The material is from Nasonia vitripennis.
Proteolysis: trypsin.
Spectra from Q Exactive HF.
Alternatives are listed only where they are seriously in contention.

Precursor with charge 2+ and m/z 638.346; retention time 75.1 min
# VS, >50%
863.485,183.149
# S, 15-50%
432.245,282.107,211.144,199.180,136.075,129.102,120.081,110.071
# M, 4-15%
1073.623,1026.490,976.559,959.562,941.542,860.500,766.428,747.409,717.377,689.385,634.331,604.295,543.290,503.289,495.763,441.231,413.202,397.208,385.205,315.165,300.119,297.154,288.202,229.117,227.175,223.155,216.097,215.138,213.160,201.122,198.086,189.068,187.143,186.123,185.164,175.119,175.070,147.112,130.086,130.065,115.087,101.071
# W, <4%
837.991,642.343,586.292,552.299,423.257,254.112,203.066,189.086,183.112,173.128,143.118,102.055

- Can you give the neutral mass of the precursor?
  Neutral mass: 1274.677 Da; formula: (m/z − 1.00728) × 2.

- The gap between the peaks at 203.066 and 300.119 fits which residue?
  They sit 97.053 apart, and that matches proline (P) (residue mass 97.053).

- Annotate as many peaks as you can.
  147.112 y1, 423.257 y3, 552.299 y4, 766.428 y6, 863.485 y7, 432.245 y7²⁺, 976.559 y8, 1073.623 y9, 203.066 b2, 300.119 b3, 413.202 b4, 129.102 y1-H2O, 130.086 y1-NH3, 282.107 b3-H2O, 175.070 a2, 385.205 a4, 441.231 int. PTIE, 604.295 int. PTIEY, 717.377 int. PTIEYL, 102.055 imm E, 136.075 imm Y

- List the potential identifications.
  DSPLPTIEYLK - 99%

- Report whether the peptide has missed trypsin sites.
  None.

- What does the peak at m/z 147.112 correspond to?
  Peak m/z 147.112 -> y1: the last residue (K), charge 1+.

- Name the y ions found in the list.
  y1, y3, y4, y6, y7, y8 and y9.

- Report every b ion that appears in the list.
  b2, b3 and b4.